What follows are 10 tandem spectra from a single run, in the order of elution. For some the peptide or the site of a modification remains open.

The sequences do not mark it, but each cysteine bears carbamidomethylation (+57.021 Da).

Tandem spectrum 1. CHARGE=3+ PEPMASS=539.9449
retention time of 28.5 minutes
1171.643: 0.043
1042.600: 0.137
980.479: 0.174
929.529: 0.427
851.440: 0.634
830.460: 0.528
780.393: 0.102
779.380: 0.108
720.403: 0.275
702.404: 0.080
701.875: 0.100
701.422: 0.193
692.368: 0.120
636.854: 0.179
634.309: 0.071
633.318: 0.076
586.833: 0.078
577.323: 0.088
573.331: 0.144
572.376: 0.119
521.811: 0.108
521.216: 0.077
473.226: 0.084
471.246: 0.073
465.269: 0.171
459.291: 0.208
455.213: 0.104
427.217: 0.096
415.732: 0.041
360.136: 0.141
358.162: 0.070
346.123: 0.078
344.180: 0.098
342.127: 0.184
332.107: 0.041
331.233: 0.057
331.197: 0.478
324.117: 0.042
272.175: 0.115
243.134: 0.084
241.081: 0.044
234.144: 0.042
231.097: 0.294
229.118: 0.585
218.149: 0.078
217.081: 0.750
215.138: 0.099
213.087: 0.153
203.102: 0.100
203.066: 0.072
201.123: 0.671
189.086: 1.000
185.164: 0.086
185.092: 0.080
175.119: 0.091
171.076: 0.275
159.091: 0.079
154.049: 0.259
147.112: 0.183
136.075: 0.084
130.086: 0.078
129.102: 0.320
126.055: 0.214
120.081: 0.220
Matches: no peptide assigned

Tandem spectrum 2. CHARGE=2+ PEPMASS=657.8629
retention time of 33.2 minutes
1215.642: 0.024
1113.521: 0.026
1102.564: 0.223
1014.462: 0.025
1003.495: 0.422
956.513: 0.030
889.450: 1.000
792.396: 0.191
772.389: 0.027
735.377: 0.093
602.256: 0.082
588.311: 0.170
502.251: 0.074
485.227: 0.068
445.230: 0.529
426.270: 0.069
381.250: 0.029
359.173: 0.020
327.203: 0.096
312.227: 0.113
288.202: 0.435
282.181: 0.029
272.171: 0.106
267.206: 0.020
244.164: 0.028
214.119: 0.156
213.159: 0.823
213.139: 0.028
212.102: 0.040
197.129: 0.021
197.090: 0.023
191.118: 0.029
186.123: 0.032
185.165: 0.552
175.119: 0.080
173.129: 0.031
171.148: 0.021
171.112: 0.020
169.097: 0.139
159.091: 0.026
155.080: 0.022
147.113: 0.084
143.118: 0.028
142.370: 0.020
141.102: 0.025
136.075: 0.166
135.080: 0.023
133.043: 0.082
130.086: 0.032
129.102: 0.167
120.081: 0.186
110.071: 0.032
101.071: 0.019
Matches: {"VLVNPGFGQD[+14.0157]VR": "moderate, 65%", "VLVNPGFGQDVR[+14.0157]": "very weak, 15%"}
Localization is not certain.
Matched peaks for the first candidate: {"immonium Q": 101.071, "immonium F": 120.081, "int(PG)": 155.080, "y1": 175.119, "a2": 185.165, "int(VN-CO)": 186.123, "int(NP)": 212.102, "b2": 213.159, "int(VN)": 214.119, "b3": 312.227, "int(LVN)": 327.203, "int(PGFG)": 359.173, "b4": 426.270, "y8 2+": 445.230, "y9 2+": 502.251, "y5": 588.311, "y6": 735.377, "y7": 792.396, "y8": 889.450, "y9": 1003.495, "y10": 1102.564, "y11": 1215.642}

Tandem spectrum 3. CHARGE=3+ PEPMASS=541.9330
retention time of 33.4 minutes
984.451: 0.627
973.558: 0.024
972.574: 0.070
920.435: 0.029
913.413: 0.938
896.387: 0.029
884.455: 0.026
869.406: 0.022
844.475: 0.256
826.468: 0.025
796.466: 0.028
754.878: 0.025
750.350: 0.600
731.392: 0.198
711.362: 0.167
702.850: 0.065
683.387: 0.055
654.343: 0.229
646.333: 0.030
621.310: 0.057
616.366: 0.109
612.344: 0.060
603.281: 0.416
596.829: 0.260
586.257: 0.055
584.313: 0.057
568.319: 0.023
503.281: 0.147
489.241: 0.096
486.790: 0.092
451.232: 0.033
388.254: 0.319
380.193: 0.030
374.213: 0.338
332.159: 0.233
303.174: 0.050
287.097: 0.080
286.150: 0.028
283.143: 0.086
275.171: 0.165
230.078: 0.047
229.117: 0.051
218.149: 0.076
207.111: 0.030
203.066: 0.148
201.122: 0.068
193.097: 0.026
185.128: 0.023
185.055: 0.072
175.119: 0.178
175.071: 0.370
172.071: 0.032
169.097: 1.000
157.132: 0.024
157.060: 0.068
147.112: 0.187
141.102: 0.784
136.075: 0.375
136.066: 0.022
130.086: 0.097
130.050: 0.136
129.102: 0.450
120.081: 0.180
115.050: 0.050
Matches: {"DSNN[+0.9840]GYKLDLDIGAK": "very strong, 99%"}
Mods: deamidation on N4
Calculated monoisotopic mass: 1622.7788 Da
Mass error: -1.0 ppm
Matched peaks: {"y1-H2O": 129.102, "y1-NH3": 130.086, "immonium Y": 136.075, "y1": 147.112, "a2": 175.071, "b2-H2O": 185.055, "y2-NH3": 201.122, "b2": 203.066, "y2": 218.149, "y3": 275.171, "int(NN[+0.9840]G)": 287.097, "y4": 388.254, "y9 2+": 486.790, "y5": 503.281, "y10 2+": 568.319, "y11 2+": 596.829, "y6": 616.366, "y12 2+": 654.343, "y13-NH3 2+": 702.850, "y13 2+": 711.362, "y7": 731.392, "y14 2+": 754.878, "y8-H2O": 826.468, "y8": 844.475, "y9": 972.574}

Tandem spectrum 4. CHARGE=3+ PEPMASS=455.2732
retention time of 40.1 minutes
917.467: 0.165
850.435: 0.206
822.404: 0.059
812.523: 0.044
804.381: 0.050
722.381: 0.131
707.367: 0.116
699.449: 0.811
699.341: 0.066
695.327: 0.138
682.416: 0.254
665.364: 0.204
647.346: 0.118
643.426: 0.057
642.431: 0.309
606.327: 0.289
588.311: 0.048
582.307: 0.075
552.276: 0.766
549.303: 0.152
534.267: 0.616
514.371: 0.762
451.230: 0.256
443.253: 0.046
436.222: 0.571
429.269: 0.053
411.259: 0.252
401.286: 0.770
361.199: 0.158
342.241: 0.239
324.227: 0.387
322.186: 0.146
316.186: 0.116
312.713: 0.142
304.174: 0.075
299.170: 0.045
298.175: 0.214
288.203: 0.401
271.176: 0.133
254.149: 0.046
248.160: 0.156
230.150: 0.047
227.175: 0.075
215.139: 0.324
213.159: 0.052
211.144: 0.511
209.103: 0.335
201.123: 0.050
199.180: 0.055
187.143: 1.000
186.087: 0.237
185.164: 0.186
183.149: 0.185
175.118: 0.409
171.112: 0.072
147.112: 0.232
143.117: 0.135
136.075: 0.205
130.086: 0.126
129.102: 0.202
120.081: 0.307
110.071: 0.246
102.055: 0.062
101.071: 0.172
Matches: no reliable match

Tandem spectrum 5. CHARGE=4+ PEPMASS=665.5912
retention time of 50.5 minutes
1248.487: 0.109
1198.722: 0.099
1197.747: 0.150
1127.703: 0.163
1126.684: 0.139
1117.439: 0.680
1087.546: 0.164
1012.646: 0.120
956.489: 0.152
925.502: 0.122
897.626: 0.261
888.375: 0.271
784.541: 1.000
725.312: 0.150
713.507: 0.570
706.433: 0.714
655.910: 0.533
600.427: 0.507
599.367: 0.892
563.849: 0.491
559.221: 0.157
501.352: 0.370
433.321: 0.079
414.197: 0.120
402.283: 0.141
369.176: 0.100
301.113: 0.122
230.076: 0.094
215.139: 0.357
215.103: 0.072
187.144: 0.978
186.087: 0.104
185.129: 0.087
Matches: {"TIEHEN[+0.9840]YNDMTLANDIALVVVKR": "strong, 90%"}
Mods: deamidation on N6
Calculated monoisotopic mass: 2658.3323 Da
Mass error: +1.3 ppm
Matched peaks: {"int(LA)": 185.129, "int(AN)": 186.087, "a2": 187.144, "b2": 215.139, "int(ND)": 230.076, "int(AND)": 301.113, "y3": 402.283, "int(LAND)": 414.197, "y4": 501.352, "b9 2+": 559.221, "y10 2+": 563.849, "y11 2+": 599.367, "y5": 600.427, "y12 2+": 655.910, "y13 2+": 706.433, "y6": 713.507, "b6": 725.312, "y7": 784.541, "b7": 888.375, "y8": 897.626, "y9": 1012.646, "b9": 1117.439, "y10": 1126.684, "y11": 1197.747, "b10": 1248.487}

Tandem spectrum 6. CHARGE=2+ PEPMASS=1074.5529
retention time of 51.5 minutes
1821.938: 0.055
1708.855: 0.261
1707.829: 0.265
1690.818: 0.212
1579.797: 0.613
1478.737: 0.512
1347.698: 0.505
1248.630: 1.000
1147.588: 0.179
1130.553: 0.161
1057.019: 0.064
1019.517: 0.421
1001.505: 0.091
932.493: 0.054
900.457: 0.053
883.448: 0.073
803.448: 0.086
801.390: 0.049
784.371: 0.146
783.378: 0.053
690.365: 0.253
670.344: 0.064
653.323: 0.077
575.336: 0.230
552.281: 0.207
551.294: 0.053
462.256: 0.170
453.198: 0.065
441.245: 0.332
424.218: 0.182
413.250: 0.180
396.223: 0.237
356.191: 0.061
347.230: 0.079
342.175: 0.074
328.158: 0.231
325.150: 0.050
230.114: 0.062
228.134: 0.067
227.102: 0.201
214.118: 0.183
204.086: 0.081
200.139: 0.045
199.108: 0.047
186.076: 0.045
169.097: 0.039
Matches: {"GGINLNSM[+15.9949]VPQSELDTDLVK isolated at M+2": "strong, 85%"}
Mods: oxidation on M8
Calculated monoisotopic mass: 2145.0623 Da
Matched peaks: {"a3": 200.139, "b3": 228.134, "b4-NH3": 325.150, "b4": 342.175, "b6-H2O": 551.294, "b6-NH3": 552.281, "y5": 575.336, "y6": 690.365, "y7": 803.448, "y8": 932.493, "y9-H2O": 1001.505, "y9": 1019.517, "y10-NH3": 1130.553, "y10": 1147.588}

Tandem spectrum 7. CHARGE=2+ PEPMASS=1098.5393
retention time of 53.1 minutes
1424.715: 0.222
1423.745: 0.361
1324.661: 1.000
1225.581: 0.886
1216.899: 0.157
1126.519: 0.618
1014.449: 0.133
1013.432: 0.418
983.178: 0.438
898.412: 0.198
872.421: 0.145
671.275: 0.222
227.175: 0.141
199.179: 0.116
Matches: {"LLEN[+0.9840]GNMVVVIDNLSNCYK": "moderate, 80%", "LLENGN[+0.9840]MVVVIDNLSNCYK": "very weak, 10%"}
Matched peaks for the first candidate: {"a2": 199.179, "b2": 227.175, "y5": 671.275, "b8": 872.421, "y7": 898.412, "y8": 1013.432, "y9": 1126.519, "y10": 1225.581, "y11": 1324.661, "y12": 1423.745}

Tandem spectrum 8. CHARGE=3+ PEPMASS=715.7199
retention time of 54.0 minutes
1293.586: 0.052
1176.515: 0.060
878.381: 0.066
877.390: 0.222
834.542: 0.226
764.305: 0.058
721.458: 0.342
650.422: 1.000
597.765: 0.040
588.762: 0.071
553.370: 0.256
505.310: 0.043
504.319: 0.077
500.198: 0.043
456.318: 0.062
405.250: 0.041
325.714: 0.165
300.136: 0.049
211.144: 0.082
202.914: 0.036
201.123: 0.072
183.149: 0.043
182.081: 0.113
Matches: {"GPESETYTFPTVIAPPPLVK isolated at M+2": "strong, 90%"}
Mods: none
Calculated monoisotopic mass: 2142.1249 Da
Matched peaks: {"int(PL-CO)": 183.149, "int(TV)": 201.123, "int(PL)": 211.144, "y6 2+": 325.714, "int(PPPL)": 405.250, "y4": 456.318, "b5": 500.198, "int(PPPLV)": 504.319, "y5": 553.370, "y6": 650.422, "y7": 721.458, "b7": 764.305, "y8": 834.542}

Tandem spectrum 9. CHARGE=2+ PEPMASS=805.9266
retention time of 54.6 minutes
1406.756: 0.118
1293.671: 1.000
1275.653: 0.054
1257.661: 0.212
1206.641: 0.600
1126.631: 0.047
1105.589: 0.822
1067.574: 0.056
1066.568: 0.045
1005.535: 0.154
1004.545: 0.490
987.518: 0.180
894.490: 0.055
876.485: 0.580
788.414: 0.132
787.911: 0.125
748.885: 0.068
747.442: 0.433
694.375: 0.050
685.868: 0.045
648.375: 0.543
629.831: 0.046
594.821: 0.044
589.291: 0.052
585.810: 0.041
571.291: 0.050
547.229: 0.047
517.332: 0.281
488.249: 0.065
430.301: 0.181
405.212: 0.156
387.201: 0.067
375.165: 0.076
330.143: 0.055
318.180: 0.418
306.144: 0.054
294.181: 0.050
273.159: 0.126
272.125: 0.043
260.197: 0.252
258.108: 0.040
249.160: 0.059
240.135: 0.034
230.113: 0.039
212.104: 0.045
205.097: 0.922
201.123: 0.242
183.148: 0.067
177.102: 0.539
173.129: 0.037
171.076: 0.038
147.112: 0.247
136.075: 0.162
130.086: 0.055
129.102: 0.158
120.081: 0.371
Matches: {"GFLSTTQEVMSGILK": "very strong, 99%"}
Mods: none
Calculated monoisotopic mass: 1609.8385 Da
Mass error: +0.1 ppm
Matched peaks: {"immonium F": 120.081, "y1-H2O": 129.102, "y1-NH3": 130.086, "y1": 147.112, "int(LS-CO)": 173.129, "a2": 177.102, "int(LS)": 201.123, "b2": 205.097, "int(TQ-H2O)": 212.104, "int(TQ)": 230.113, "int(QE)": 258.108, "y2": 260.197, "b3": 318.180, "b4-H2O": 387.201, "b4": 405.212, "y4": 430.301, "b5-H2O": 488.249, "y5": 517.332, "b6-H2O": 589.291, "y11-H2O 2+": 594.821, "y6": 648.375, "y7": 747.442, "y8": 876.485, "y9-NH3": 987.518, "y9": 1004.545, "y10": 1105.589, "y11": 1206.641, "y12-H2O": 1275.653, "y12": 1293.671, "y13": 1406.756}

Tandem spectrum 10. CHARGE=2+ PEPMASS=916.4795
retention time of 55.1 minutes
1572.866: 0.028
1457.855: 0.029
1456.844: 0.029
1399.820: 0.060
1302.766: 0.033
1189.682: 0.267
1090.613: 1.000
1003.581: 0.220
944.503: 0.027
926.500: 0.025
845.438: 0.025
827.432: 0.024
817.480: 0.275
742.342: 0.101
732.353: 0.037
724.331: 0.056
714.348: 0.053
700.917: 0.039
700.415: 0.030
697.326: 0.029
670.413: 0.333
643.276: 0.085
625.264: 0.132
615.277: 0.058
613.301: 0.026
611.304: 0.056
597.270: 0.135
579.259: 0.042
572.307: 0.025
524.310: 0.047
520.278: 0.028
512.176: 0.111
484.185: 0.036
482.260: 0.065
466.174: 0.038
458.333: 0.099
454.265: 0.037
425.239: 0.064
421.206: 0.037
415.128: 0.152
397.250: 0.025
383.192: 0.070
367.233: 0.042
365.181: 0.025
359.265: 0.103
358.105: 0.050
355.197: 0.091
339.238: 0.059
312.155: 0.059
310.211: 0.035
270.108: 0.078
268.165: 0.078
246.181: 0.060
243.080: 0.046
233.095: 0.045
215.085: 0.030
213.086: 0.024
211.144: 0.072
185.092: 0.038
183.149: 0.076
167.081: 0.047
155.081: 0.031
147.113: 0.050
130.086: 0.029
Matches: no reliable match

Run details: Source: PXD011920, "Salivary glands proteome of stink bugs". Comparative proteomics of salivary glands from two phytophagous stink bugs, the invasive brown marmorated stink bug and the native southern green stink bug, to characterise salivary proteins potentially involved in plant-insect interactions. Salivary glands were dissected from mature females of each species and analysed by LC-MS/MS. Recorded for this sample: material: salivary glands (mature females); extract: soluble protein, trypsin digest. The protease used was trypsin. Recorded on Q Exactive Plus.